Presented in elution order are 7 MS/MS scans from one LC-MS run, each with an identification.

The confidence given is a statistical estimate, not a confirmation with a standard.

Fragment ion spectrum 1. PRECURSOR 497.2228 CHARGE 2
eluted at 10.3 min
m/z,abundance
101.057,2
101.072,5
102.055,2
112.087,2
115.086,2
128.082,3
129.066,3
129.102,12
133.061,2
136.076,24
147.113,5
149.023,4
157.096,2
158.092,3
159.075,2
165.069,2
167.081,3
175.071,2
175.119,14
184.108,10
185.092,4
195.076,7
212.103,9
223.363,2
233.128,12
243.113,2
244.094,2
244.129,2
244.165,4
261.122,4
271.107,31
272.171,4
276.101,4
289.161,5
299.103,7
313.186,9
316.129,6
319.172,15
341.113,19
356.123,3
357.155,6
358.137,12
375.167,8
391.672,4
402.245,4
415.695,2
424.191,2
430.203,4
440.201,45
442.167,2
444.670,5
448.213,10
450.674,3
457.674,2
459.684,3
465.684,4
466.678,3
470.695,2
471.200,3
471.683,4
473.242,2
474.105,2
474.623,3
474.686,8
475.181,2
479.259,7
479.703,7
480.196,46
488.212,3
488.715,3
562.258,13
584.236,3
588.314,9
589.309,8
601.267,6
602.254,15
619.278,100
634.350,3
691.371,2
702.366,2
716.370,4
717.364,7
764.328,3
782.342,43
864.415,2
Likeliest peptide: NPYGNEGSR, 0.99
Modified residues: none | Intensity explained: 55%
What each peak is: {"y6": 619.278, "y8++": 440.201, "y7": 782.342, "imm(Y)": 136.076, "y3": 319.172, "y6-NH3": 602.254, "y1": 175.119, "y5": 562.258, "b3-NH3": 358.137, "internal PY-CO": 233.128, "a2": 184.108, "y4": 448.213, "b2": 212.103, "b3": 375.167, "b2-NH3": 195.076, "y6-H2O": 601.267, "b3-H2O": 357.155, "internal PY": 261.122, "y7++": 391.672, "y4-H2O": 430.203, "y7-H2O": 764.328, "p-H2O++ isotope": 488.715, "p-H2O++": 488.212, "y1-NH3": 158.092, "imm(R-NH3)": 112.087, "internal NE": 244.094, "imm(E)": 102.055}

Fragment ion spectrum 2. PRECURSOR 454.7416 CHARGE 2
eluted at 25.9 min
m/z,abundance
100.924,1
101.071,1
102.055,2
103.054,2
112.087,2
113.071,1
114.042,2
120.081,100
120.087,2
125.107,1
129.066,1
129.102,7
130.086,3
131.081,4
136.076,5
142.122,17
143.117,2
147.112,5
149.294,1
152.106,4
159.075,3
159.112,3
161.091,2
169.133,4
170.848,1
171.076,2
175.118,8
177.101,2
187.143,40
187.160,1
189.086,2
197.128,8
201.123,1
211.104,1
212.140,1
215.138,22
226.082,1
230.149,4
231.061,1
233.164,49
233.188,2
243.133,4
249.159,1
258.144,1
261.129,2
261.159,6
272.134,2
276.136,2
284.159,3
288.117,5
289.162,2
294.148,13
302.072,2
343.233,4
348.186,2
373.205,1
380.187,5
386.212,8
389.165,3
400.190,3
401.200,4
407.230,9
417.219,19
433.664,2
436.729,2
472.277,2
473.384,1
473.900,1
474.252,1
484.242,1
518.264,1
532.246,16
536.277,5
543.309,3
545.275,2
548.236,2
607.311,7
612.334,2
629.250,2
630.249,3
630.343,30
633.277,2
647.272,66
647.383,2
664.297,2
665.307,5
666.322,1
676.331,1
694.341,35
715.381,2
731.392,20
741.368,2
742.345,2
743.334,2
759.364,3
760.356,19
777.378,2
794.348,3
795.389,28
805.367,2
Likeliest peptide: ITSAELM[Oxidation]K, 0.99
Modified residues: oxidation on M7 | Intensity explained: 38%
What each peak is: {"a2": 187.143, "y6": 694.341, "y6-CH4SO": 630.343, "y7": 795.389, "b2": 215.138, "y7-CH4SO": 731.392, "y2": 294.148, "y3": 407.230, "b2-H2O": 197.128, "y5": 607.311, "y1-H2O": 129.102, "internal SAE": 288.117, "y4": 536.277, "y1": 147.112, "y2-CH4SO": 230.149, "y3-CH4SO": 343.233, "internal SAEL": 401.200, "y5-CH4SO": 543.309, "b3-H2O": 284.159, "y1-NH3": 130.086, "internal TSAE": 389.165, "y4-CH4SO": 472.277, "y7-H2O": 777.378, "y2-H2O": 276.136, "imm(E)": 102.055, "b5-H2O": 484.242, "y6-H2O": 676.331, "b4": 373.205, "y4-H2O": 518.264}
Apparently also in the isolation window: FLDDQNR, charge 2, m/z 454.22; its peaks: y1 175.118, b2 261.159, y2 289.162, y3 417.219, y4 532.246, y5 647.272, y6 760.356

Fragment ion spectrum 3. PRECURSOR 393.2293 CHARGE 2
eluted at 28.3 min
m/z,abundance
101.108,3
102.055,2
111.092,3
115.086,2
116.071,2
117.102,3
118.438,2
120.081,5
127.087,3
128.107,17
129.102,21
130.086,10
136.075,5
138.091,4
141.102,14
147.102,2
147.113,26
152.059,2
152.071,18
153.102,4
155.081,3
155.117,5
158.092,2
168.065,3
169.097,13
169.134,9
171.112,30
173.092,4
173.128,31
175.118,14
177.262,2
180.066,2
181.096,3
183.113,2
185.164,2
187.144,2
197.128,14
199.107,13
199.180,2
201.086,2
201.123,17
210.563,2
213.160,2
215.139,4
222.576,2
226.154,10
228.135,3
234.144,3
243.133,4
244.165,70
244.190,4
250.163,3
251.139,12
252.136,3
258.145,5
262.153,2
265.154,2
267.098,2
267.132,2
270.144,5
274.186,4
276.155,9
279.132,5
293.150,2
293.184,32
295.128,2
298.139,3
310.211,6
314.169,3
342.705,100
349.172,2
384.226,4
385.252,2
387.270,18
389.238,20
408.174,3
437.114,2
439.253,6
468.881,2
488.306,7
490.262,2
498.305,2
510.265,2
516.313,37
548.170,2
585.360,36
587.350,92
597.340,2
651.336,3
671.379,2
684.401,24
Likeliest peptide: TPAELVR, 0.99
Modified residues: none | Intensity explained: 40%
What each peak is: {"y6++": 342.705, "y5": 587.350, "y4": 516.313, "a2": 171.112, "y6": 684.401, "y3": 387.270, "y1": 175.118, "b2": 199.107, "b3": 270.144, "y2": 274.186, "p-H2O++": 384.226, "b2-H2O": 181.096, "b3-H2O": 252.136, "internal PAE": 298.139, "internal AEL": 314.169, "y1-NH3": 158.092, "y4-H2O": 498.305, "imm(E)": 102.055}

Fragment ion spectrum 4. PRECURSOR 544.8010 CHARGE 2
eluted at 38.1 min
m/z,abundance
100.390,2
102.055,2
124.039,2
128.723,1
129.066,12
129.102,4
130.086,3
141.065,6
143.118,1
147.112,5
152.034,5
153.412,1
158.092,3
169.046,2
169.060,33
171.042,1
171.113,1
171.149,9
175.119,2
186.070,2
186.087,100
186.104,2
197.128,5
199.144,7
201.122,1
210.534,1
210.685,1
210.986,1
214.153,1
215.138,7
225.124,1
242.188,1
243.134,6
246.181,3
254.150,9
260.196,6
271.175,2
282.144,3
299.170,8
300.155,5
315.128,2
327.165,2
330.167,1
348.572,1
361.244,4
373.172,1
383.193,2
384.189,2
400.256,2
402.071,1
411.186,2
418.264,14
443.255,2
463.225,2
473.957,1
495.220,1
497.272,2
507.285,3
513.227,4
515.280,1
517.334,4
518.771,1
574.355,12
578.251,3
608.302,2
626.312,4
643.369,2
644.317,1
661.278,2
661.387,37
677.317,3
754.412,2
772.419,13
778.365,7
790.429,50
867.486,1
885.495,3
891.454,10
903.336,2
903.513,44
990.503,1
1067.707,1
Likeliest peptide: GQIESGVGTIK, 0.99
Modified residues: none | Intensity explained: 72% | Species: Marchantia polymorpha
What each peak is: {"b2": 186.087, "y8": 790.429, "y9": 903.513, "y7": 661.387, "b2-NH3": 169.060, "y4": 418.264, "y8-H2O": 772.419, "y6": 574.355, "b3": 299.170, "internal TI": 215.138, "y2": 260.196, "internal IE": 243.134, "internal TI-H2O": 197.128, "y1": 147.112, "y3": 361.244, "y1-H2O": 129.102, "y5": 517.334, "a2": 158.092, "y1-NH3": 130.086, "y9-H2O": 885.495, "b3-NH3": 282.144, "y10-H2O++": 507.285, "a3": 271.175, "y9-H2O++": 443.255, "imm(E)": 102.055, "b4-NH3": 411.186, "y4-H2O": 400.256, "internal IE-H2O": 225.124, "internal IES": 330.167, "y2-H2O": 242.188, "internal ESGV": 373.172}
Apparently also in the isolation window: VVLTVDNSSR, charge 2, m/z 545.30; its peaks: y1 175.119, b2 199.144, y4 463.225, y5 578.251, y6 677.317, y7 778.365, y8 891.454

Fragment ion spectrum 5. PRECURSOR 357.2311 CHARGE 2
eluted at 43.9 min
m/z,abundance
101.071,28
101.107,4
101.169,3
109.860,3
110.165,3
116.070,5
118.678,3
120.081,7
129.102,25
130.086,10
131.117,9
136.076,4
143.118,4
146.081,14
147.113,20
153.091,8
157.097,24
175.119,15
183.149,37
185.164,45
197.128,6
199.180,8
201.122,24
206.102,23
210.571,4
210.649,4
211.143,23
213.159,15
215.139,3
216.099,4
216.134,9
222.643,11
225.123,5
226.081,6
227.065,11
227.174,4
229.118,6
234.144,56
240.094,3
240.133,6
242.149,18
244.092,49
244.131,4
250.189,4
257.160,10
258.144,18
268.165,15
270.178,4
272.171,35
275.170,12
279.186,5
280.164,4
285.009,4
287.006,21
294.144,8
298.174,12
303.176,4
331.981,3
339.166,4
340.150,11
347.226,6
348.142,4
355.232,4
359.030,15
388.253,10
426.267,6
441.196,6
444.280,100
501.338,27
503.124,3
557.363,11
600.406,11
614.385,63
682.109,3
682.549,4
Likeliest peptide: VGLPISK, 0.99
Modified residues: none | Intensity explained: 38% | Species: Marchantia polymorpha
What each peak is: {"y4": 444.280, "y6": 614.385, "y2": 234.144, "a2": 129.102, "b2": 157.097, "y1": 147.113, "internal GLP": 268.165, "internal PIS": 298.174, "y4++": 222.643, "y5": 557.363, "y1-NH3": 130.086, "y2-H2O": 216.134, "y4-H2O": 426.267, "y3": 347.226, "y5++": 279.186, "internal PIS-H2O": 280.164, "b3": 270.178, "imm(K)": 101.107}

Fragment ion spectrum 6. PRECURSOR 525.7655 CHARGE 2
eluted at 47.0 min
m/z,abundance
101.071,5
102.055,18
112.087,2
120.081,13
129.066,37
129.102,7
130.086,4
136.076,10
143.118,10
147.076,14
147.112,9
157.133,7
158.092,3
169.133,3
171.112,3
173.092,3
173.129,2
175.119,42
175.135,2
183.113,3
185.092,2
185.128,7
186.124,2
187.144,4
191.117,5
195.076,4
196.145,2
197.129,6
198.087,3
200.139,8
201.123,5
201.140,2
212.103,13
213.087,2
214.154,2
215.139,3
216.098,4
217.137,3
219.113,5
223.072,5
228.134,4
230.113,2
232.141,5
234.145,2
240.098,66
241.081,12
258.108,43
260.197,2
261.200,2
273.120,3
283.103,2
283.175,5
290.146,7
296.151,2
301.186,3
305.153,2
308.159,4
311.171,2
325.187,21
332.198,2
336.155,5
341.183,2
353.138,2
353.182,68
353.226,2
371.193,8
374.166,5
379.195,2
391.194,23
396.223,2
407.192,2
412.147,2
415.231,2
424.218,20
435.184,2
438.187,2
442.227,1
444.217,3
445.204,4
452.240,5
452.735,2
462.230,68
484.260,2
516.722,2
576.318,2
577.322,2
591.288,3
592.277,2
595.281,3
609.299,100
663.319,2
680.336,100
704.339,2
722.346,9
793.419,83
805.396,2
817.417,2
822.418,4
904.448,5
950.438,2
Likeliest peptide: EQLAFATDR, 0.99
Modified residues: none | Intensity explained: 73% | Species: Marchantia polymorpha
What each peak is: {"y5": 609.299, "y6": 680.336, "y7": 793.419, "b3-H2O": 353.182, "y4": 462.230, "b2-H2O": 240.098, "b2": 258.108, "y1": 175.119, "y3": 391.194, "b4-H2O": 424.218, "a1": 102.055, "imm(F)": 120.081, "b2-NH3": 241.081, "b3": 371.193, "internal LA": 185.128, "y2": 290.146, "internal LA-CO": 157.133, "internal AF": 219.113, "y8-NH3": 904.448, "y3-NH3": 374.166, "internal AF-CO": 191.117, "y8-H2O++": 452.240, "imm(Q)": 101.071, "y4-NH3": 445.204, "y1-NH3": 158.092, "y2-NH3": 273.120, "y4-H2O": 444.217, "internal AT": 173.092, "y5-H2O": 591.288, "y5++": 305.153, "a2": 230.113, "y5-NH3": 592.277, "internal LAF": 332.198, "imm(R-NH3)": 112.087, "internal FATD": 435.184, "b4": 442.227}

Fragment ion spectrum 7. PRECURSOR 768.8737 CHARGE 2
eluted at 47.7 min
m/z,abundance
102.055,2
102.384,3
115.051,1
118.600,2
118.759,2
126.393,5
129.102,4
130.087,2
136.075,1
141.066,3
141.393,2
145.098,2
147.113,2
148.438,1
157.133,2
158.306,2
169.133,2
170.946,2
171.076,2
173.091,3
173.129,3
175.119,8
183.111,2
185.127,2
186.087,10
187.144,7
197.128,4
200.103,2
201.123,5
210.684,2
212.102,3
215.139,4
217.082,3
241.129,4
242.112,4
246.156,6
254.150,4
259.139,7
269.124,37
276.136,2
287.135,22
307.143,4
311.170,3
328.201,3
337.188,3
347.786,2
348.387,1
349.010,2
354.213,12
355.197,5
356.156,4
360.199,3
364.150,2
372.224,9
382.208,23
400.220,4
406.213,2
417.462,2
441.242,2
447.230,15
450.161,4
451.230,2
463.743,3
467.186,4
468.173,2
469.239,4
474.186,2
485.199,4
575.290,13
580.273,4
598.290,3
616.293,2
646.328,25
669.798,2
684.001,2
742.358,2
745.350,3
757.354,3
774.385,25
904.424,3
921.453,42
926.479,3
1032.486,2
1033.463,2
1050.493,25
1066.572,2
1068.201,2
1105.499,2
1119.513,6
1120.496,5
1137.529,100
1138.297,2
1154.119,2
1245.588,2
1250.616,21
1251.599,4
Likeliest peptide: GGATISEFQAQSNAR, 0.99
Modified residues: none | Intensity explained: 76%
What each peak is: {"y10": 1137.529, "y8": 921.453, "b4-H2O": 269.124, "y6": 646.328, "y7": 774.385, "y9": 1050.493, "b5-H2O": 382.208, "b4": 287.135, "y11": 1250.616, "y4": 447.230, "y5": 575.290, "b3": 186.087, "a5": 372.224, "y1": 175.119, "a4": 259.139, "internal TI-CO": 187.144, "y10-H2O": 1119.513, "y2": 246.156, "y10-NH3": 1120.496, "internal IS": 201.123, "b5": 400.220, "internal TI": 215.139, "b6-H2O": 469.239, "internal TI-H2O": 197.128, "y3": 360.199, "b7-H2O": 598.290, "y8-NH3": 904.424, "y7-NH3": 757.354, "internal SE": 217.082, "internal AT": 173.091, "b8-H2O": 745.350, "internal IS-CO": 173.129, "y9-NH3": 1033.463, "internal FQ": 276.136, "b7": 616.293, "y9-H2O": 1032.486, "internal SEF": 364.150, "internal AT-CO": 145.098, "internal QA": 200.103, "imm(E)": 102.055, "internal IS-H2O": 183.111, "b2": 115.051}

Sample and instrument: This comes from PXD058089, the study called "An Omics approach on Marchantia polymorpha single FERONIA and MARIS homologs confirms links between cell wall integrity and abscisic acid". The specimen is from Marchantia polymorpha. Experimental condition: run type: fraction series; material: thallus with rhizoids; pooled conditions: Tak-1, Tak-2, Mpfer-1, Mpmri-1; extract: strong cation exchange fractionation; fraction: SCX fraction 5. The digesting enzyme was trypsin. Acquired on Q Exactive Plus with HCD.